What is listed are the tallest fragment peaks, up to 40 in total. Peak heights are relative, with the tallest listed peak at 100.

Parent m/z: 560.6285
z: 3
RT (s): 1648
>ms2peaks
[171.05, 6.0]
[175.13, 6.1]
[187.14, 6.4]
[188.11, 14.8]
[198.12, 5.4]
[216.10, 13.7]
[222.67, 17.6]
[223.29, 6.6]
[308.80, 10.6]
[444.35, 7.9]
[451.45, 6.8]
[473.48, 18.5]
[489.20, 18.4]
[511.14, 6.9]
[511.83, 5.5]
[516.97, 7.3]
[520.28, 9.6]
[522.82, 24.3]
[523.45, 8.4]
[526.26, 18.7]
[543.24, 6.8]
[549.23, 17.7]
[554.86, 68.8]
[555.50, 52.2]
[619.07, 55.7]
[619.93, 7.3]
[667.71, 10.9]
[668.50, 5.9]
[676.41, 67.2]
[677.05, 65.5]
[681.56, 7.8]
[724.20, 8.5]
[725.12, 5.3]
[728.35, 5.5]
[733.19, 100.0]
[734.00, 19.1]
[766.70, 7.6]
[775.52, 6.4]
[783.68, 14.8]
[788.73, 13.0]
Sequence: NTIDKYTVEGDLRR [high, 99%]
Theoretical neutral mass: 1678.8638 Da
Backbone bonds with an ion: 6 of 13
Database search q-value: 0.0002
Order taken from the database: D4-Y6, T7-E9, G10-R13
Peaks accounted for: 175.13 [y1 +R]; 308.80 [y5 2+]; 473.48 [y8 2+ +TVE]; 676.41 [y11 2+ +DKY]; 451.45 [y11 3+]; 733.19 [y12 2+ +I]; 489.20 [y12 3+]; 783.68 [y13 2+ +T]; 522.82 [y13 3+]; 216.10 [b2 +NT]; 728.35 [y6-NH3]; 198.12 [b2-H2O]; 188.11 [a2]; 222.67 [y3 2+ or b4 2+]; 619.07 [y10 2+ or b11 2+]

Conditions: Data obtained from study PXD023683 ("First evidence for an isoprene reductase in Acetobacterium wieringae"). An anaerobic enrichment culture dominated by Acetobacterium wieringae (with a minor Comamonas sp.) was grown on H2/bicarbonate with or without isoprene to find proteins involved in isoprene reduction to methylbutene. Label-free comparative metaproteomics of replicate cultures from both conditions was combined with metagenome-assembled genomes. Sample conditions: organism: enrichment culture (Acetobacterium wieringae and Comamonas sp.); material: cells; medium: H2/bicarbonate minimal medium; treatment: isoprene; time: 10 days. Protease used: trypsin. Peptides were fragmented with HCD and the spectra were recorded on Orbitrap Fusion Lumos. Expect fragment mass errors of up to 0.5 m/z.